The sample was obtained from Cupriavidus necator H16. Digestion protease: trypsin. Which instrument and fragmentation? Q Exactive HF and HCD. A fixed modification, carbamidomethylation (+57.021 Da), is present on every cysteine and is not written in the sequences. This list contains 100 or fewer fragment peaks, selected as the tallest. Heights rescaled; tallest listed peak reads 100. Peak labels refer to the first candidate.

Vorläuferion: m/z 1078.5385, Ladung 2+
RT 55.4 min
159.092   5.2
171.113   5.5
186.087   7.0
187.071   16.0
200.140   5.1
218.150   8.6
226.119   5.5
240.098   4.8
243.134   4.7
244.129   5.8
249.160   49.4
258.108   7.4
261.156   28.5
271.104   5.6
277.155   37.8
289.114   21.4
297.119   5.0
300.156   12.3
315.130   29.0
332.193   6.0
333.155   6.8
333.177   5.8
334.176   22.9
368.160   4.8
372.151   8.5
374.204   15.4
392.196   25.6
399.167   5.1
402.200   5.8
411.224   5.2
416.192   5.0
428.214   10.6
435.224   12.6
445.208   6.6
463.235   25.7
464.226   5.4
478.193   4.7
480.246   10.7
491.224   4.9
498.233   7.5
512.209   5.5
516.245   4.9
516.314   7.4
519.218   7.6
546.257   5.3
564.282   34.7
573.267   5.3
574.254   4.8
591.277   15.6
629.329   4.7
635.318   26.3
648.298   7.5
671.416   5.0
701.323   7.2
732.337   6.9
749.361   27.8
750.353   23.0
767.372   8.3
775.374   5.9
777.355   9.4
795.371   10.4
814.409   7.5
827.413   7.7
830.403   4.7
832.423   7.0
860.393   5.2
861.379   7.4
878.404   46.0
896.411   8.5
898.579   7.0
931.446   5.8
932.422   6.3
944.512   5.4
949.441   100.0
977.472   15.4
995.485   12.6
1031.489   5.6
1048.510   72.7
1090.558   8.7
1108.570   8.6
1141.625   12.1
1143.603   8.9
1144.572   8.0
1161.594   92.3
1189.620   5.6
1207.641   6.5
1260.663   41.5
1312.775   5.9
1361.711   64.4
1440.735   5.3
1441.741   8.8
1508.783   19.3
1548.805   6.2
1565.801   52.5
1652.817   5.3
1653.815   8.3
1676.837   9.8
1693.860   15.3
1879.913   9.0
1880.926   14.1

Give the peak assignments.
171.113 [int LG], 186.087 [int QG], 187.071 [int GE], 240.098 [int EQ-18], 244.129 [y2-17], 249.160 [a2], 258.108 [int EQ], 261.156 [y2], 277.155 [b2], 297.119 [int GEQ-18], 300.156 [int LGE], 315.130 [int GEQ], 333.155 [int QGF], 334.176 [b3], 372.151 [int GEQG], 392.196 [y3], 428.214 [int LGEQ], 445.208 [b4-18], 463.235 [y4], 516.245 [y10-17^2+], 564.282 [y5], 573.267 [b5-18], 574.254 [b5-17], 591.277 [b5], 635.318 [y6], 648.298 [b6], 732.337 [y7-17], 749.361 [y7], 767.372 [a7], 777.355 [b7-18], 795.371 [b7], 860.393 [y8-18], 861.379 [y8-17], 878.404 [y8], 896.411 [b8], 932.422 [y9-17], 949.441 [y9], 977.472 [b9-18], 995.485 [b9], 1031.489 [y10-17], 1048.510 [y10], 1090.558 [b10-18], 1108.570 [b10], 1144.572 [y11-17], 1161.594 [y11], 1189.620 [b11-18], 1207.641 [b11], 1260.663 [y12], 1361.711 [y13], 1508.783 [y14], 1565.801 [y15], 1879.913 [y18], 1880.926 [y18 isotope]

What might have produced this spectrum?
YLGEQGFTVLVAENATAMNK
Reliability: 0.99

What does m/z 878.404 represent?
m/z 878.404 is labelled y8, which refers to the last 8 residues (ENATAMNK), charge 1+.

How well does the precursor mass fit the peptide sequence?
Calculated m/z 1078.5383 implies an error of +0.2 ppm.

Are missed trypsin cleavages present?
None.

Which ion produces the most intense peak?
m/z 949.441 represents y9, namely the last 9 residues (AENATAMNK), charge 1+.